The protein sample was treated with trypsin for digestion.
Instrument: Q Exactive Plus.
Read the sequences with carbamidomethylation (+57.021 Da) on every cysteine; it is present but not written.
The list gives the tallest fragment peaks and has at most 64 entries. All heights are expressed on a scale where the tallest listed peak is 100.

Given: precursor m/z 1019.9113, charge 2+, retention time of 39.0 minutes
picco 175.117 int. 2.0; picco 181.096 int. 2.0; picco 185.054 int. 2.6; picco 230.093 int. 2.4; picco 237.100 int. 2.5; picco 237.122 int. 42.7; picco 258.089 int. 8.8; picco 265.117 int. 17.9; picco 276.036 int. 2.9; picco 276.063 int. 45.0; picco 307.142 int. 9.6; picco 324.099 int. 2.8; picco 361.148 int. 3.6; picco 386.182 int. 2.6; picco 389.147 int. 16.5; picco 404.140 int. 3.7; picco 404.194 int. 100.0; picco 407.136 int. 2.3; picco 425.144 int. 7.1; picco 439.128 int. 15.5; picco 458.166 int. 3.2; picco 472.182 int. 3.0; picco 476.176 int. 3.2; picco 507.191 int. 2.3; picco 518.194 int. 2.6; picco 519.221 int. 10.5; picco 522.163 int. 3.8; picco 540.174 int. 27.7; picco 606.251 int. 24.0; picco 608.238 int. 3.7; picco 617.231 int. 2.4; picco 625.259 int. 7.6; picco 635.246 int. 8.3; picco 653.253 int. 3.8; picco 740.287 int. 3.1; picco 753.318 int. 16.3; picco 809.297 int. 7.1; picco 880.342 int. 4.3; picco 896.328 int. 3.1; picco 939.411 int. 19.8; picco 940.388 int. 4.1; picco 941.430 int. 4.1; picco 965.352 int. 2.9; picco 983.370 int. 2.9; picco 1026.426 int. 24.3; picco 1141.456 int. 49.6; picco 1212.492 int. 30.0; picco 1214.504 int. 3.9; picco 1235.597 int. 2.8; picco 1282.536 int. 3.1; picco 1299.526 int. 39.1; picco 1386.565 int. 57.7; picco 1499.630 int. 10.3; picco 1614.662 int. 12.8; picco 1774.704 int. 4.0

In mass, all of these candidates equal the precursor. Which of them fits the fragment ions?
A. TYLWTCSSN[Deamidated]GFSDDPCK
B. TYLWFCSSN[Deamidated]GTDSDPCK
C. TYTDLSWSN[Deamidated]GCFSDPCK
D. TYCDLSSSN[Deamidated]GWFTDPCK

(D)
Ion matches (b and y): 5 for A, 6 for B, 7 for C and 14 for D.

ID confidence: 85%
Fragment assignments:
ion	m/z
internal PC-CO	230.09
a2	237.12
internal PC	258.09
b2	265.12
internal CD	276.06
y2	307.14
internal YC	324.10
y3-H2O	386.18
internal CDL	389.15
y3	404.19
b3-H2O	407.14
b3	425.14
internal YCD	439.13
internal CDLS	476.18
y4	519.22
b4-H2O	522.16
b4	540.17
a5	625.26
b5-H2O	635.25
b5	653.25
b6	740.29
y10	1212.49
y11	1299.53
y12	1386.57
y13	1499.63
y14	1614.66
y15	1774.70